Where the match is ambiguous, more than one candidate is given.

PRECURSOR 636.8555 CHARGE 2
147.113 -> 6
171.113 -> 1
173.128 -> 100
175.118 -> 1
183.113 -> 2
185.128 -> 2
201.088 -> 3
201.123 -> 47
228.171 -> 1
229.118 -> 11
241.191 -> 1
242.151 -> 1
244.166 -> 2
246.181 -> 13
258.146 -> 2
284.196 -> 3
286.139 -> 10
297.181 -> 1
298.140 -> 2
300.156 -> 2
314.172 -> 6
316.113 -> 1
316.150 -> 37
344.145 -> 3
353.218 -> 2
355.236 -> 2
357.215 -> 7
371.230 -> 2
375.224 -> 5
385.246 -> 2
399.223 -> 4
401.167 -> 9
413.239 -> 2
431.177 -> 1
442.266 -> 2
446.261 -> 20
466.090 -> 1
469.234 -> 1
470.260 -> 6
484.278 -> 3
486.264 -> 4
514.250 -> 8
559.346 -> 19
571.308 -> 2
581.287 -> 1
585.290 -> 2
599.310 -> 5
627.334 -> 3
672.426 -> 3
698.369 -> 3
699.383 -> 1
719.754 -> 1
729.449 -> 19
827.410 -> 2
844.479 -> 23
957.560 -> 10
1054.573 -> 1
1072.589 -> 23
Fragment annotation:
147.113,y(1)
246.181,y(2)
375.224,y(3)
446.261,y(4)
559.346,y(5)
672.426,y(6)
729.449,y(7)
844.479,y(8)
957.560,y(9)
1072.589,y(10)
201.123,b(2)
316.150,b(3)
228.171,y(2)-H2O
357.215,y(3)-H2O
1054.573,y(10)-H2O
183.113,b(2)-H2O
298.140,b(3)-H2O
173.128,a(2)
171.113,int GI
185.128,int IA
201.088,int AE
229.118,int LD
284.196,int GII
286.139,int LDG
300.156,int AEV
314.172,int IAE
344.145,int DLD
355.236,int GIIA
399.223,int LDGI
401.167,int DLDG
413.239,int IAEV
Putative peptide: SLDLDGIIAEVK (99%)
Mods: none
Monoisotopic mass: 1271.6973 Da
Neutral mass: 1271.696 Da
Residues whose order the peaks leave open: S1-L2

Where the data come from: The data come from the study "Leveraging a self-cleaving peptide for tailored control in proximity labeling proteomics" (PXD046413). The sample was sourced from Homo sapiens. Sample conditions: material: cells; extract: streptavidin pull-down of biotinylated proteins. The proteins were cleaved with trypsin. The instrument was Q Exactive HF. Peaks come from MaxQuant's processed lists, in which most multiply charged fragments are given as 1+.